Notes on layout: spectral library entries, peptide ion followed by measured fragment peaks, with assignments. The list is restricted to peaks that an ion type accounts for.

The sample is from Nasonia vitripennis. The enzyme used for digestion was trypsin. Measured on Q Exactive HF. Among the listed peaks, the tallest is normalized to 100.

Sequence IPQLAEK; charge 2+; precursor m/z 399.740
70.066   25 "imm(P)", 84.081   18 "imm(K-NH3)", 86.097   100 "imm(L/I)", 102.055   4 "imm(E)", 129.102   39 "y1-H2O", 130.086   16 "y1-NH3",
147.112   31 "y1", 183.149   6 "a2", 211.143   3 "b2", 226.118   13 "int PQ", 334.684   5 "y6-NH3^2", 339.199   7 "b3",
343.197   77 "y6^2", 347.192   6 "y3", 410.239   6 "int PQLA", 460.276   13 "y4", 539.280   5 "int PQLAE", 571.309   6 "y5-NH3",
588.337   6 "y5", 685.386   17 "y6"
P(correct): 99%